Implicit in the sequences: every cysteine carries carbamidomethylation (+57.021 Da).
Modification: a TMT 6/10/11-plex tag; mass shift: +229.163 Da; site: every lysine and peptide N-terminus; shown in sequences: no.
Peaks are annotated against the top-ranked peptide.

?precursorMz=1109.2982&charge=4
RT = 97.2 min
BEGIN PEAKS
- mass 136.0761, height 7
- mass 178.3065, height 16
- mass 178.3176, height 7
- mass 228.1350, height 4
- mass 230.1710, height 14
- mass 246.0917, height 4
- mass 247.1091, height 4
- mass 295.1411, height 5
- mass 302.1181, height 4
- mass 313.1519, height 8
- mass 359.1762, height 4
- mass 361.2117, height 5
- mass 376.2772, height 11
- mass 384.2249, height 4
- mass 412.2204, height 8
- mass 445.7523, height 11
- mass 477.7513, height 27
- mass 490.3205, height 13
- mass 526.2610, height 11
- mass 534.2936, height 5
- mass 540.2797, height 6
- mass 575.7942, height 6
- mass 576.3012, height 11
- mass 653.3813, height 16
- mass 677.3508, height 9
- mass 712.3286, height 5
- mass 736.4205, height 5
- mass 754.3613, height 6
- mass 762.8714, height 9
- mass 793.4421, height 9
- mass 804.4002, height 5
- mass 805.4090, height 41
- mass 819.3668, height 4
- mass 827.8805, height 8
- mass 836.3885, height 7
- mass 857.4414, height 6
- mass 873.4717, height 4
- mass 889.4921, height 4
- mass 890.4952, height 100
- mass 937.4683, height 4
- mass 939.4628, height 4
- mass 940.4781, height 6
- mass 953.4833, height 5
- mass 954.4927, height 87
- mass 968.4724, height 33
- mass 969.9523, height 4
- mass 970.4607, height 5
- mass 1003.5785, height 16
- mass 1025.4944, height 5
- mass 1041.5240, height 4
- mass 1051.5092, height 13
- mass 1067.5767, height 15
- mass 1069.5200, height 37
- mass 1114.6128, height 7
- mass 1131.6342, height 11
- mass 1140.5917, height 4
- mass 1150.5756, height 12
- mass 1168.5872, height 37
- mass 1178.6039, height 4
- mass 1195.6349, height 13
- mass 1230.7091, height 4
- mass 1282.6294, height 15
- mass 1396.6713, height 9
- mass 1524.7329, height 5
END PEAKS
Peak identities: 890.4952 y6-CH4SO, 954.4927 y6, 805.4090 b6, 1168.5872 b9, 1069.5200 b8, 968.4724 b7, 477.7513 y6^2+, 653.3813 y3, 1003.5785 y7-CH4SO, 1067.5767 y7, 1282.6294 b10, 230.1710 intact tag, 490.3205 y2, 1195.6349 y8, 1051.5092 b8-H2O, 1150.5756 b9-H2O, 576.3012 b4, 1131.6342 y8-CH4SO, 376.2772 y1, 445.7523 y6-CH4SO^2+, 1396.6713 b11, 677.3508 b5, 793.4421 y5-CH4SO, 313.1519 NPT internal, 412.2204 PTNV internal, 136.0761 immonium Y, 940.4781 a7, 540.2797 PTNVQ internal, 857.4414 y5, 534.2936 y7^2+, 295.1411 NPT-H2O internal, 1524.7329 b12, 736.4205 y4-CH4SO, 361.2117 b1, 228.1350 NI internal, 937.4683 y6-NH3, 1041.5240 a8, 1178.6039 y8-NH3, 247.1091 M[Oxidation]V internal, 302.1181 PGM[Oxidation] internal, 1230.7091 y9-CH4SO, 246.0917 MN internal, 359.1762 LMN internal, 1140.5917 a9
First choice: MGGTTQYTVNNQM[Oxidation]VNATLMNIADNPTNVQLPGM[Oxidation]YNK
Match confidence: 0.60
Alternative assignments: MGGTTQYTVNNQMVNATLM[Oxidation]NIADNPTNVQLPGM[Oxidation]YNK (0.30)
Measured neutral mass: 4433.164 Da

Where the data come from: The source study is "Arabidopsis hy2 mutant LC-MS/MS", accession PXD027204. The material is from Arabidopsis thaliana. Recorded for this sample: strain: Col-4; material: seedlings; genotype: wild type; medium: half-strength Murashige and Skoog, 1% sucrose, agar; fraction: 5. The proteins had been digested by trypsin. Which instrument and fragmentation? Orbitrap Fusion Lumos and HCD.